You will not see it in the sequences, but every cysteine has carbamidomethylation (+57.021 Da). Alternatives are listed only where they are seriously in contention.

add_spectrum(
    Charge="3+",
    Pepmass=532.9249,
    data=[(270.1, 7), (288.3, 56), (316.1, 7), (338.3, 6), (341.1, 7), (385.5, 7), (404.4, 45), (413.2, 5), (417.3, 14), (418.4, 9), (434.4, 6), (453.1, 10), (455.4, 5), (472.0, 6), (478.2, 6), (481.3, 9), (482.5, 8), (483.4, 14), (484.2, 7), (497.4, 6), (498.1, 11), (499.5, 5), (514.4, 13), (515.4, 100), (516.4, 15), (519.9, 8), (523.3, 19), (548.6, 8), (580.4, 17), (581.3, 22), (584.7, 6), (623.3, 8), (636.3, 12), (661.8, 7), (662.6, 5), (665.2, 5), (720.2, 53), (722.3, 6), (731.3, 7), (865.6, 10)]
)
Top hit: SAFSRPDSLSDATSR (confidence 80%)
Neutral mass: 1595.753 Da
Peak identities:
- 288.3: b3-H2O
- 417.3: y4-NH3
- 434.4: y4
- 481.3: b9++
- 636.3: y6
- 720.2: y13++

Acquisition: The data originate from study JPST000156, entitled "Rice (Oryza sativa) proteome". The sample was sourced from Oryza sativa. The sample: material: undifferentiated cultured cells; extract: tryptic digest. Proteins were cut into peptides with trypsin. These spectra were measured on LTQ Orbitrap. Low-resolution MS/MS; allow 0.5 m/z on fragment masses.